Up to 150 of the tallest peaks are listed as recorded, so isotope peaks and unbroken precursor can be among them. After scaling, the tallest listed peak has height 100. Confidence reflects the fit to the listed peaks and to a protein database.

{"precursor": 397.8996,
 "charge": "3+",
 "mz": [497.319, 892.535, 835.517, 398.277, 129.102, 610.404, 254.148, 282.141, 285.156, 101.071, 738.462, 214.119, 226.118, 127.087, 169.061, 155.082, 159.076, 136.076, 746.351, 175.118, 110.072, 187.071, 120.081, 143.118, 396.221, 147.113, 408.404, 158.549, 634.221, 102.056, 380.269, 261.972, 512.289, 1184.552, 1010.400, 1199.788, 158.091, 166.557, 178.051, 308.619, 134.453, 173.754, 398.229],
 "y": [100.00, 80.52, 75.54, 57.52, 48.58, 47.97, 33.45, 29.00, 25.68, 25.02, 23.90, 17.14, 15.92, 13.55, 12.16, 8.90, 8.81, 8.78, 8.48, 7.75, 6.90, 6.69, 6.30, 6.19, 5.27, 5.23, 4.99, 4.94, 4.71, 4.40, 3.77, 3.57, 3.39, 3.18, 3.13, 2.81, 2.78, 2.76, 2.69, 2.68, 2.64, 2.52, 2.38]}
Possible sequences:
1. EGIGPQLPRPK (confidence 99%)
PTMs: none
Formula: C53H90N16O15
Calculated mass: 1190.6772 Da
Organism: Escherichia coli
Observed mass: 1190.677 Da
Annotated peaks: 101.071: immonium Q, 102.056: a1, 127.087: int. GP-CO, 129.102: y1-H2O, 147.113: y1, 155.082: int. GP, 159.076: a2, 169.061: b2-H2O, 187.071: b2, 226.118: int. PQ, 282.141: b3-H2O, 396.221: int. IGPQ, 497.319: y4, 610.404: y5, 738.462: y6, 835.517: y7, 892.535: y8

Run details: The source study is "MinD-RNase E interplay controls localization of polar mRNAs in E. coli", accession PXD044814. Sample origin: Escherichia coli. Sample conditions: strain: chi1488 (minicell-producing); material: minicells (cell poles); extract: anti-GFP pull-down of MS2-GFP-bound RNA, on-bead tryptic digest. Proteolysis: trypsin. The instrument was Q Exactive Plus. These are deconvoluted peaks, so an ion of higher charge, the precursor included, can appear at its 1+ m/z.